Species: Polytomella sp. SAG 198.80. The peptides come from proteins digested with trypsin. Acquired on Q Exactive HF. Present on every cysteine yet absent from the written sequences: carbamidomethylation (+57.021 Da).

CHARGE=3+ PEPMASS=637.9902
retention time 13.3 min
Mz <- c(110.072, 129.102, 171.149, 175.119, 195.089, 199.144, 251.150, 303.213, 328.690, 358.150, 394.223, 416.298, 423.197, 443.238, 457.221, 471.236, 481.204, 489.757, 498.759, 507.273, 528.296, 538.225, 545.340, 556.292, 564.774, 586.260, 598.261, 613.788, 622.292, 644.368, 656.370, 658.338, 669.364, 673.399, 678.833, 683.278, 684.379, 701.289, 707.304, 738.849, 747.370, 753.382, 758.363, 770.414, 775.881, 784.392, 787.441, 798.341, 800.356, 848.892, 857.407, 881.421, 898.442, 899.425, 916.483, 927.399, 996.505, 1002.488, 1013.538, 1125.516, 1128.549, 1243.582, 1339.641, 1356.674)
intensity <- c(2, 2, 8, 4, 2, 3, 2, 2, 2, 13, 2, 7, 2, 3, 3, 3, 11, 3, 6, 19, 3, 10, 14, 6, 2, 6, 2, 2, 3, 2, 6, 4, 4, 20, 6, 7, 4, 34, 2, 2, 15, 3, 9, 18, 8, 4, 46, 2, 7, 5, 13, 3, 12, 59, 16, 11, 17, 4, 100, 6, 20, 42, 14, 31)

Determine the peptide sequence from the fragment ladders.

The neutral mass calculated from the precursor m/z 637.9902 and charge 3+ is 1910.949 Da.

y series (read from the C-terminus; start 19.018, water plus a proton):
y1 175.119: +156.101 = R
y2 303.213: +128.094 = K
y3 416.298: +113.085 = L/I
y4 545.340: +129.042 = E
y5 673.399: +128.059 = Q
y6 787.441: +114.042 = N
y7 916.483: +129.042 = E
y8 1013.538: +97.055 = P
y10 1243.582: +230.044 = perhaps D + D
y11 1356.674: +113.092 = L/I
From the final y ion to the full peptide (MH+): 555.28 = an open gap

Starting from a proton (1.007), the b series reads from the N-terminus:
b2 199.144: +198.137 = perhaps V + V
b ion 556.292: +357.148 = an open gap
b ion 669.364: +113.072 = L/I
b ion 784.392: +115.028 = D
b ion 899.425: +115.033 = D
b ion 1125.516: +226.091 = maybe E + P; order not shown

From these steps alone: [198.137][357.148]LDDPENQELKR. L stands for leucine or isoleucine, which have the same mass.

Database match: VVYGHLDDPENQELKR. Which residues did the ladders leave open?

198.137 = VV (calculated 198.137)
357.148 = YGH (calculated 357.144)
Calculated mass 1910.949 Da; observed 1910.949 Da.

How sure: high, 99%
Peak identities:
110.072	imm(H)
171.149	a2
175.119	y1
195.089	internal GH
199.144	b2
251.150	internal HL
303.213	y2
328.690	y5-17^2
358.150	internal YGH
394.223	y6^2
416.298	y3
423.197	internal GHLD
457.221	internal VYGH
471.236	internal YGHL
481.204	internal HLDD
498.759	y8-17^2
507.273	y8^2
528.296	a5
545.340	y4
556.292	b5
613.788	y10-17^2
622.292	y10^2
656.370	y5-17
669.364	b6
673.399	y5
678.833	y11^2
738.849	y12-17^2
747.370	y12^2
770.414	y6-17
775.881	y13^2
784.392	b7
787.441	y6
848.892	y14-17^2
857.407	y14^2
881.421	b8-18
898.442	y15-17^2
899.425	b8
916.483	y7
996.505	y8-17
1013.538	y8
1125.516	b10
1243.582	y10
1339.641	y11-17
1356.674	y11